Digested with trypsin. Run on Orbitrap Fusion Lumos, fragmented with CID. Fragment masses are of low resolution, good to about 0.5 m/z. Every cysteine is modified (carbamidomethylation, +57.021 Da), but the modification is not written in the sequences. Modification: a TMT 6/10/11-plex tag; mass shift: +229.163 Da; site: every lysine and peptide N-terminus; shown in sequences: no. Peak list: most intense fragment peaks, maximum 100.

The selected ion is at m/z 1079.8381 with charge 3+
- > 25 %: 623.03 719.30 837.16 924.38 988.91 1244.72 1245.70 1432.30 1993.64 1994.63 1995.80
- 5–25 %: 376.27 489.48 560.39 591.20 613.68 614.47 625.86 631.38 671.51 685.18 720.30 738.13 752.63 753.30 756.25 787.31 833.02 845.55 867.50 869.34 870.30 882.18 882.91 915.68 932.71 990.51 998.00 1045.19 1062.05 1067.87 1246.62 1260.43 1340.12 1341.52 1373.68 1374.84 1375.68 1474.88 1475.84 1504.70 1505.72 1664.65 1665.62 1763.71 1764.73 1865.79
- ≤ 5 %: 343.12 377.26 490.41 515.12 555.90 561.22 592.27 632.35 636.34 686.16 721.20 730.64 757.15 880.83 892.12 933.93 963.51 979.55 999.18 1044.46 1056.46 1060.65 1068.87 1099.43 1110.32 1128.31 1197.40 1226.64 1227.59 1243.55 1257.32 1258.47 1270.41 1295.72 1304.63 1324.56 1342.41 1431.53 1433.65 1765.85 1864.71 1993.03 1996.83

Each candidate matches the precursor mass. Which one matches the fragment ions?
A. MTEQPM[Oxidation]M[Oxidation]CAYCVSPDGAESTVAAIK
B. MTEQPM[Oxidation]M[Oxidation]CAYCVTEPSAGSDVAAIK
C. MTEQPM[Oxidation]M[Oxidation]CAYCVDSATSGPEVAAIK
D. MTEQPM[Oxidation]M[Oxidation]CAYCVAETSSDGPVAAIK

B

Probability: 95%
Peak identities:
mz,ion
376.27,y(1)
377.26,y(1) 13C
489.48,y(2)
490.41,y(2) 13C
560.39,y(3)
561.22,y(3) 13C
591.20,b(3)
592.27,b(3) 13C
614.47,y(4)-NH3
623.03,y(11)++
631.38,y(4)
632.35,y(4) 13C
671.51,b(9)++
719.30,b(4)
720.30,b(4) 13C
730.64,y(5)
738.13,y(13)++
787.31,y(14)++
833.02,b(11)++
845.55,y(6)
867.50,y(15)++
882.18,b(12)++
932.71,y(7) or b(13)++
963.51,b(6)
1060.65,y(9)
1110.32,b(7)
1226.64,y(11)-H2O
1244.72,y(11)
1245.70,y(11) 13C
1270.41,b(8)
1341.52,b(9)
1342.41,b(9) 13C
1373.68,y(12)
1374.84,y(12) 13C
1474.88,y(13)
1475.84,y(13) 13C
1504.70,b(10)
1505.72,b(10) 13C
1664.65,b(11)
1665.62,b(11) 13C
1763.71,b(12)
1864.71,b(13)
1993.64,b(14)